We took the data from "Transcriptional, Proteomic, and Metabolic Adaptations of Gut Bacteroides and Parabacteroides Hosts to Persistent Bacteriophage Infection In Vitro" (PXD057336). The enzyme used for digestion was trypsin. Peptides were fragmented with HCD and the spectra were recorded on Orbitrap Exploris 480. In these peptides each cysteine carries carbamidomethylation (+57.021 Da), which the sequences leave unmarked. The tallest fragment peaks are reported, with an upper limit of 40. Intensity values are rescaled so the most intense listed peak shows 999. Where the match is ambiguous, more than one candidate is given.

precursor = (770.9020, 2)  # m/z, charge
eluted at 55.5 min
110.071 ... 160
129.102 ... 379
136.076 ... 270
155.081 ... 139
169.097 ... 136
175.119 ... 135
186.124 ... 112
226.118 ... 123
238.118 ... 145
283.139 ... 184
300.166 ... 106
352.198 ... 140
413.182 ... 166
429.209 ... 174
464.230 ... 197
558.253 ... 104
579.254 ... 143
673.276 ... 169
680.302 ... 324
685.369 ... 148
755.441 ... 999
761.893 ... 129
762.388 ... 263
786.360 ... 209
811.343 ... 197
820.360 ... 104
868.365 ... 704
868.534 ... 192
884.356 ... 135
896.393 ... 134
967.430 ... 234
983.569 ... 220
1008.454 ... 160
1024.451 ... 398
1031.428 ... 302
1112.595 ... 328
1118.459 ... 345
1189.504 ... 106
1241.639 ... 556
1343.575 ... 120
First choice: NGKEEDIPLEQLR
Est. probability: 0.99
Close rivals: -
Mods: none; Formula: C65H109N19O24; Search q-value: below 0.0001; Neutral mass: 1539.789 Da; Order taken from the database: N1-G2, P8-L12
Explained peaks: 175.119 [y1] | 186.124 [GK internal] | 283.139 [b3-NH3] | 300.166 [b3] | 429.209 [b4] | 558.253 [b5] | 673.276 [b6] | 685.369 [y11++] | 755.441 [y6] | 761.893 [precursor-H2O++] | 762.388 [precursor-NH3++] | 786.360 [b7] | 1112.595 [y9] | 1241.639 [y10]
Probable co-eluting peptide: TLHPDNM[+15.9949]AAGPASYGMTDTMGR, charge 3, m/z 770.67; its peaks: 352.198 [b3] | 464.230 [y4] | 579.254 [y5] | 680.302 [y6] | 811.343 [y7] | 868.365 [y8] | 896.393 [b8] | 967.430 [b9] | 1024.451 [b10] | 1031.428 [y9] | 1118.459 [y10] | 1189.504 [y11] | 1343.575 [y13]